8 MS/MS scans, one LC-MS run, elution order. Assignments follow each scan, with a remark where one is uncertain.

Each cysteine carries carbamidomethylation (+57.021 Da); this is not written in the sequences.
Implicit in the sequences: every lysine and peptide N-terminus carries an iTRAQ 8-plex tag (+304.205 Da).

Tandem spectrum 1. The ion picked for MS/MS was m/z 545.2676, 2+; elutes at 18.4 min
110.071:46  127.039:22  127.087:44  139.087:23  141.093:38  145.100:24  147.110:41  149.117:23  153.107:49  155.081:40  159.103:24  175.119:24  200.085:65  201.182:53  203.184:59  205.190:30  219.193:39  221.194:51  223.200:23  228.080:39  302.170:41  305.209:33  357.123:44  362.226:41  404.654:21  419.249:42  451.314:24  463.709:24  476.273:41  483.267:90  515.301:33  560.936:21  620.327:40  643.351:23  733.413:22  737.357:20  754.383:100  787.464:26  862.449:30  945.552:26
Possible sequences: no confident match

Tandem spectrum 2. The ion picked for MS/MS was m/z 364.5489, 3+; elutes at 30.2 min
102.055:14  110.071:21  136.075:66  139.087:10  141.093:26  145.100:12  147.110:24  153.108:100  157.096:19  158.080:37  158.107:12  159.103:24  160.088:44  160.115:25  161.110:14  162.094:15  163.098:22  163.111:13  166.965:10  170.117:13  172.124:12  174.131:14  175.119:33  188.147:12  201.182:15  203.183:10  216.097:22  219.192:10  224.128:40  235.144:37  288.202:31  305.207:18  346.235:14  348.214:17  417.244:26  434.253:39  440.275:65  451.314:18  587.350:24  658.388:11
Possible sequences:
#1 EAGLELR (prob. 80%)
#2 other (prob. 20%)
Annotation: 434.25 (b1) | 175.12 (y1) | 288.20 (y2) | 417.24 (y3) | 587.35 (y5) | 102.06 (imm(E)) | 658.39 (y6)

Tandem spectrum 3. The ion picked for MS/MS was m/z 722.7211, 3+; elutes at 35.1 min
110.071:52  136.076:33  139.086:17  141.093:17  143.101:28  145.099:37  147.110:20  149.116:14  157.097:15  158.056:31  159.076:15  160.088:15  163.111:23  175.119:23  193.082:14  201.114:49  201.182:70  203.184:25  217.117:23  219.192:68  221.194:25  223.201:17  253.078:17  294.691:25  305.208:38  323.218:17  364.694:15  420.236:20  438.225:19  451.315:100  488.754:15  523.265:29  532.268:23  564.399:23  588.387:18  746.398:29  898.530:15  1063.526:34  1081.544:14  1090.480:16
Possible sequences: unassigned

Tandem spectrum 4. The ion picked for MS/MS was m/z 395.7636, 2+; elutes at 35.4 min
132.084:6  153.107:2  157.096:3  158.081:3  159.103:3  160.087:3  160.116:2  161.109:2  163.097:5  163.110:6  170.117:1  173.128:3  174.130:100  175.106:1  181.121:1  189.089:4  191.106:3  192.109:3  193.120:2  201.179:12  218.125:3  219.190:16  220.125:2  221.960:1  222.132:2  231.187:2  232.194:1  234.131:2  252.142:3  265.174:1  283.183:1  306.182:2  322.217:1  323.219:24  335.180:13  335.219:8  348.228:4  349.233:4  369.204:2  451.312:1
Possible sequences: no peptide assigned

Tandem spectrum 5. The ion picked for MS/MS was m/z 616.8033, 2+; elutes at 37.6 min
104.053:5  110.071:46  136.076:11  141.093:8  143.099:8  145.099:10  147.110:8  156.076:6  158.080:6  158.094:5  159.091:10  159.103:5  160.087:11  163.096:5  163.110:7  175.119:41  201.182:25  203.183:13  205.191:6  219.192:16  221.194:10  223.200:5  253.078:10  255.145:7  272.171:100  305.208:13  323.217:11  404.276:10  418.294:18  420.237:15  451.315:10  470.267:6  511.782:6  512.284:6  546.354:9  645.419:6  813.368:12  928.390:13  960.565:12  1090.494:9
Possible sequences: none found

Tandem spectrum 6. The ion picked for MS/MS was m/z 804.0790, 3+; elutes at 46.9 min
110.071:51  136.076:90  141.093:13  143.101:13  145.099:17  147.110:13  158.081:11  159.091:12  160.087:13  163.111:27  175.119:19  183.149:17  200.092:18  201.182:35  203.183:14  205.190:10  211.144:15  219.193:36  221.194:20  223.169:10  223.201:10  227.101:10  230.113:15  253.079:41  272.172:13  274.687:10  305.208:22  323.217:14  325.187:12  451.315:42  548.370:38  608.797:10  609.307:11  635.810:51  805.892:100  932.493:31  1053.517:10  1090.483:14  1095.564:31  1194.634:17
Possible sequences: no reliable match

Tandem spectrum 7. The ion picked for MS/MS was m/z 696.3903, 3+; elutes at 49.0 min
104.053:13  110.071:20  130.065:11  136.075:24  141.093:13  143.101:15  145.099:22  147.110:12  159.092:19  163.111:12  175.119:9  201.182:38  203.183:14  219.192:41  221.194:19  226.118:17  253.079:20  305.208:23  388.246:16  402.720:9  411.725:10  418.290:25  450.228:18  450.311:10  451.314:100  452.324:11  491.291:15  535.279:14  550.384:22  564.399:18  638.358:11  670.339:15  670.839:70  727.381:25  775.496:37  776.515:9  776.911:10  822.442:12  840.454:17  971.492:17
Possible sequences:
#1 WFTTMVNQPQVK (prob. 98%)
Calculated monoisotopic mass: 2086.1495 Da
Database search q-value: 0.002
Annotation: 451.31 (y1) | 775.50 (y4) | 550.38 (y2) | 159.09 (imm(W)) | 840.45 (b4) | 971.49 (b5) | 491.29 (b1) | 104.05 (imm(M)) | 822.44 (b4-H2O) | 638.36 (b2)

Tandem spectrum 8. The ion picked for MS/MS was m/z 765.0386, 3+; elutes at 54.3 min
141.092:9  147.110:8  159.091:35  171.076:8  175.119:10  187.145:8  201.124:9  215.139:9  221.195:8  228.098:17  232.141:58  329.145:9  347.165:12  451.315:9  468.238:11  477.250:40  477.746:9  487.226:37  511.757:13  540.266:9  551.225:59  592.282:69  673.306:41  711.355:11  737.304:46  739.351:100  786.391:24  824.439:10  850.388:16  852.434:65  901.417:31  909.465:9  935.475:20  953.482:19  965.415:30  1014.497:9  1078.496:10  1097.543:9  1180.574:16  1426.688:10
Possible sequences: no confident match

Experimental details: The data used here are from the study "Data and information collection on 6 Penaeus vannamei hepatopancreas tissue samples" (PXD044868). The sample originates from Penaeus vannamei. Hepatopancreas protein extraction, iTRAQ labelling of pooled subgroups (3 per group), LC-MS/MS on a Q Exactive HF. Conditions of this sample: material: hepatopancreas; treatment: white spot syndrome virus infection; time: 12 h post infection. enzyme=trypsin. What were the spectra measured on? Q Exactive HF.